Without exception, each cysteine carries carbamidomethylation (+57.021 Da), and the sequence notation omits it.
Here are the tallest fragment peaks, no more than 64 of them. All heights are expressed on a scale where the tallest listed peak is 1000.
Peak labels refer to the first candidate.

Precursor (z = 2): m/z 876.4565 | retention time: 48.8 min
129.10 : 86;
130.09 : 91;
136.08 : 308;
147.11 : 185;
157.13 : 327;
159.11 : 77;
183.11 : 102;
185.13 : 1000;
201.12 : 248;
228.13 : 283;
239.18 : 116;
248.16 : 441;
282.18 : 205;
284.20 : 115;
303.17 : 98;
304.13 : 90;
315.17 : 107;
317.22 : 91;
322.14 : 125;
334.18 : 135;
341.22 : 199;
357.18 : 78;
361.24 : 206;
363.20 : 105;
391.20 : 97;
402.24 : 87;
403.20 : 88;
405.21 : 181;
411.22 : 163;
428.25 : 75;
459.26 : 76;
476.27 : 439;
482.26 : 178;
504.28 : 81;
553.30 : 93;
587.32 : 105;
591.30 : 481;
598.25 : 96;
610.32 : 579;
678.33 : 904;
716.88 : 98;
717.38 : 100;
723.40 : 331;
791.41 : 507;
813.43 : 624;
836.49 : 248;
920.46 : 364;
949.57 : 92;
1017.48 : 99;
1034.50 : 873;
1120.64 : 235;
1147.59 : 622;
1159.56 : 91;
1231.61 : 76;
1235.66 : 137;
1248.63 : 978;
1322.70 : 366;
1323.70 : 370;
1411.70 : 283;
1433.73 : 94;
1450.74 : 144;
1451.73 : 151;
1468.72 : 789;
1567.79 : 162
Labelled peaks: y1 +K 147.11 | y2 +T 248.16 | y3 +I 361.24 | y4 +D 476.27 | y5 +N[Deamidated] 591.30 | y6 +S 678.33 | y7 +I 791.41 | y8 +E 920.46 | y9 +N 1034.50 | y10 +L 1147.59 | y11 +T 1248.63 | y12 +Y 1411.70 | y13 +G 1468.72 | y14 +V 1567.79 | b2 +LA 185.13 | b3 +V 284.20 | b4 +G 341.22 | b5 +Y 504.28 | y1-H2O 129.10 | y1-NH3 130.09 | y9-NH3 1017.48 | y11-NH3 1231.61 | b6-H2O 587.32 | a2 157.13 | int(IS-H2O) 183.11 | int(IS) 201.12 | int(LN) 228.13 | int(GYT-H2O) 304.13 | int(GYT) 322.14 | int(LNE) 357.18 | int(AVGY) 391.20 | immonium Y 136.08
Top hit: LAVGYTLNEISN[Deamidated]DITK - 0.99
Share of listed intensity explained: 66%
Bond coverage: 14 of 15
From protein: Carbamoyl phosphate synthase large chain (carB, Q55756)
Organism: Synechocystis sp.
Neutral mass: 1750.898 Da
Order not shown by the fragments: L1-A2

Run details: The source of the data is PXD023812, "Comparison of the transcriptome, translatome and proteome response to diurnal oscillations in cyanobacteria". This sample is of Synechocystis sp. PCC 6803 substr. GT-I origin. Digested with trypsin. The mass spectrometer used was Q Exactive HF, with HCD as the fragmentation method.